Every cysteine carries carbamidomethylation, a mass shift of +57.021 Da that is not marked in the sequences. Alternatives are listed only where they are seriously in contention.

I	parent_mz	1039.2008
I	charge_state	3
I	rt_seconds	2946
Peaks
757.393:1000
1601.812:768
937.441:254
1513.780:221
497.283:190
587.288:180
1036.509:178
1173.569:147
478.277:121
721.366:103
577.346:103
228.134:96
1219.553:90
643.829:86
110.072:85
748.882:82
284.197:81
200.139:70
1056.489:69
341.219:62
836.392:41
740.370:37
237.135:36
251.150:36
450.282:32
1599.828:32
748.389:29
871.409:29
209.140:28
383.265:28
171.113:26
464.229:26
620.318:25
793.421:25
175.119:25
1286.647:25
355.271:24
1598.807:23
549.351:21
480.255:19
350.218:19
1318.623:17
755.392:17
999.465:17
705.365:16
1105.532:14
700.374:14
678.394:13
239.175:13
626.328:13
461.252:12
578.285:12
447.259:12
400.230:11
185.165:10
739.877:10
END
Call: EELTVKIKCDKEKNLLHVTDTGVGMTR with an M+1 precursor - likely, 70%; or EELTVKIKCDKEKN(+0.98)LLHVTDTGVGMTR - unlikely, 15%
From protein: Endoplasmin (HSP90B1, P14625)
Species: Homo sapiens
Measured neutral mass: 3114.581 Da (M+1 peak)
Labelled peaks (first sequence):
* 110.072 = Imm-H
* 175.119 = y1
* 200.139 = internal NL-CO
* 209.140 = internal HV-CO
* 228.134 = internal NL
* 237.135 = internal HV
* 251.150 = internal LH
* 341.219 = internal NLL
* 350.218 = internal LHV
* 464.229 = y4
* 478.277 = internal NLLH
* 578.285 = y11-H2O²⁺
* 587.288 = y11²⁺
* 620.318 = y6
* 643.829 = y12²⁺
* 721.366 = y7
* 748.389 = y14-H2O²⁺
* 748.882 = y14-NH3²⁺
* 757.393 = y14²⁺
* 836.392 = y8
* 937.441 = y9
* 1036.509 = y10
* 1173.569 = y11
* 1286.647 = y12
* 1513.780 = y14

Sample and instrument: Biological source: Homo sapiens. Conditions of this sample: material: kidney tissue; method: LC-MS/MS, Q Exactive HF. Precursor fragmentation: HCD.